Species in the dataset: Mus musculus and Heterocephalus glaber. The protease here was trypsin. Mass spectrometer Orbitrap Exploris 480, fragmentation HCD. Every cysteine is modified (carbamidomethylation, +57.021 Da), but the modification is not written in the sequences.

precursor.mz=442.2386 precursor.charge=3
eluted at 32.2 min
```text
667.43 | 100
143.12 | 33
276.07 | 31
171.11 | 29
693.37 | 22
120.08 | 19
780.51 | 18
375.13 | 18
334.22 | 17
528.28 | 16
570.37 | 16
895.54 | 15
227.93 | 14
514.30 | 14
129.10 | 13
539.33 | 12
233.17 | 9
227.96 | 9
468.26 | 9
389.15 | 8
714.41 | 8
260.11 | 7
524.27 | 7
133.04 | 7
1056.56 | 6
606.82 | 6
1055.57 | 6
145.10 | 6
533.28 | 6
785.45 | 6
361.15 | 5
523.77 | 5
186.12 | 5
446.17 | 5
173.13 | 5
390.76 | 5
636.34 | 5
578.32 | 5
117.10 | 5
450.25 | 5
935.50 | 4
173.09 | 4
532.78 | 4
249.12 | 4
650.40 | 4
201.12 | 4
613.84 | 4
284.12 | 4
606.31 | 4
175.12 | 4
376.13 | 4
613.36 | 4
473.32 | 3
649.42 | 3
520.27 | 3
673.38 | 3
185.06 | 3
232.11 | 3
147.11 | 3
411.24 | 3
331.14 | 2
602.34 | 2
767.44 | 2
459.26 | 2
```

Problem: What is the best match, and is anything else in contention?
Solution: LFEGGKGSVFQR
Est. probability: 99%

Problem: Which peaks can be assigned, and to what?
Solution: 175.12 is y1; 450.25 is y3; 636.34 is y5; 693.37 is y6; 411.24 is y7^2+; 935.50 is y9; 468.26 is y9^2+; 532.78 is y10^2+; 606.31 is y11^2+; 459.26 is y9-18^2+; 523.77 is y10-18^2+; 524.27 is y10-17^2+; 233.17 is a2; 120.08 is F immonium
Apparently also in the isolation window: VAVCDIPPRGLK [z=3] - 147.11 is y1; 171.11 is b2; 570.37 is y5; 667.43 is y6; 780.51 is y7; 895.54 is y8; 1055.57 is y9